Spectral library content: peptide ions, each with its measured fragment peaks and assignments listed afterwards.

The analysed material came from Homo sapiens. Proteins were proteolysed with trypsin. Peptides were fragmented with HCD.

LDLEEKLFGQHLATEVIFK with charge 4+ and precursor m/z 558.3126
(110.073, 60) imm(H)
(120.082, 49) imm(F)
(129.104, 60) y1-H2O
(130.088, 19) y1-NH3
(147.114, 34) y1
(183.115, 43)
(201.126, 100) a2
(215.142, 16) int(LE-CO)
(229.121, 73) b2
(240.137, 18)
(243.137, 17) int(LE)
(294.185, 71) y2
(358.165, 14) int(DLE)
(401.208, 16) int(ATEV)
(407.270, 22) y3
(506.340, 13) y4
(527.793, 14)
(529.312, 24) y9^2+
(542.292, 13)
(581.334, 16)
(584.334, 14) y10-H2O^2+
(599.306, 22)
(621.853, 23) y11^2+
(624.349, 24)
(655.851, 14) b11^2+
(668.046, 46) y17^3+
(695.388, 37) y12^2+
(700.711, 18)
(706.390, 69) y18^3+
(736.432, 24) y6
(751.928, 24) y13^2+
(806.410, 15)
(807.469, 88) y7
(815.978, 14) y14^2+
(816.488, 18)
(880.500, 19) y15^2+
(920.553, 42) y8
(945.521, 24)
(1057.622, 15) y9
(1060.542, 13)
Confidence in the match: confident, 99%

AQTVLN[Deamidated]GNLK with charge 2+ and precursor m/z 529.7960
(84.045, 17) imm(Q-NH3)
(84.081, 53) imm(K-NH3)
(86.097, 40) imm(L/I)
(89.071, 67)
(101.071, 13) imm(Q)
(110.071, 22)
(120.081, 13)
(129.102, 46) y1-H2O
(130.086, 14) y1-NH3
(136.075, 14)
(147.113, 27) y1
(155.082, 10)
(157.133, 9)
(166.050, 18)
(173.128, 17) int(TV-CO)
(175.119, 12)
(183.076, 64) b2-NH3
(183.112, 9) int(TV-H2O)
(187.144, 10)
(200.103, 100) b2
(201.123, 9) int(TV)
(247.110, 9)
(256.128, 15)
(283.140, 32) b3-H2O
(284.196, 10)
(287.090, 31)
(301.151, 24) b3
(337.186, 13)
(382.208, 15) b4-H2O
(400.181, 10) int(LN[Deamidated]GN)
(431.261, 28) y4
(485.271, 13) y9-H2O^2+
(512.278, 9)
(546.288, 78) y5
(630.303, 9)
(659.372, 77) y6
(671.345, 20)
(672.364, 12)
(758.438, 24) y7
(859.487, 64) y8
Confidence in the match: confident, 99%

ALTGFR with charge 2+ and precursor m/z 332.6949
(120.082, 9) imm(F)
(157.135, 53) a2
(158.095, 3) y1-NH3
(175.121, 11) y1
(177.104, 2)
(185.131, 12) b2
(190.100, 2)
(240.634, 2) y4^2+
(245.072, 7)
(245.627, 2)
(263.083, 5)
(281.146, 4)
(288.172, 9) y5-H2O^2+
(305.165, 5) y2-NH3
(315.115, 3)
(322.191, 3) y2
(323.691, 6) precursor-H2O^2+
(344.176, 2)
(362.185, 3) y3-NH3
(379.213, 20) y3
(436.235, 6)
(445.222, 2)
(446.216, 3)
(462.254, 3) y4-H2O
(463.235, 6) y4-NH3
(480.262, 100) y4
(490.246, 22)
(561.285, 3)
(575.336, 8) y5-H2O
(593.347, 6) y5
Confidence in the match: confident, 99%

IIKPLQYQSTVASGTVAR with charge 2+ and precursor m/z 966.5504
(175.119, 5) y1
(183.149, 7) int(PL-CO)
(199.180, 17) a2
(211.144, 8) int(PL)
(227.175, 7) b2
(242.186, 7) int(IK)
(246.155, 2) y2
(339.202, 16) int(PLQ)
(339.238, 4) int(IKP)
(467.299, 2) int(KPLQ)
(502.268, 6) int(PLQY)
(503.295, 3) y5
(590.324, 12) y6
(598.395, 2)
(630.328, 6) int(PLQYQ)
(661.361, 15) y7
(693.465, 5) b6
(760.427, 7) y8
(780.906, 7) y15-NH3^2+
(786.464, 2)
(789.416, 29) y15^2+
(789.916, 33) y15^2+ isotope
(844.455, 6) y9-NH3
(845.451, 8)
(853.464, 58) y16^2+
(856.530, 2) b7
(861.483, 7) y9
(910.005, 3) y17^2+
(935.574, 5)
(936.573, 5)
(948.517, 26) y10
(957.528, 2)
(958.043, 3) precursor-NH3^2+
(1076.563, 19) y11
(1239.633, 31) y12
(1367.694, 16) y13
(1480.773, 5) y14
(1481.774, 7) y14 isotope
(1577.828, 100) y15
(1705.934, 3) y16
Confidence in the match: confident, 99%

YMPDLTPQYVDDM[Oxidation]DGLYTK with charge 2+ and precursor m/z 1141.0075
(185.092, 7) int(PD-CO)
(213.087, 49) int(PD)
(219.113, 18)
(226.120, 4) int(PQ)
(248.160, 6) y2
(267.115, 22) a2
(295.109, 5) b2
(298.175, 6)
(326.170, 49) int(PDL)
(399.224, 15)
(409.210, 35)
(411.224, 12) y3
(427.219, 42) int(PDLT)
(489.234, 6)
(581.330, 17) y5
(590.279, 4)
(645.329, 14)
(721.313, 7) b6
(722.329, 6)
(780.843, 22) y13^2+
(815.865, 5)
(831.877, 5)
(843.393, 15) y7
(844.381, 5)
(949.979, 5)
(958.413, 14) y8
(962.460, 7)
(981.368, 5)
(985.435, 5) y17-NH3^2+
(993.951, 18) y17^2+
(994.442, 25)
(1009.436, 5)
(1073.448, 6) y9
(1167.542, 5)
(1172.508, 14) y10
(1182.136, 5)
(1496.683, 44) y13-CH4SO
(1560.684, 100) y13
(1661.716, 15) y14
(1987.874, 6)
Confidence in the match: confident, 99%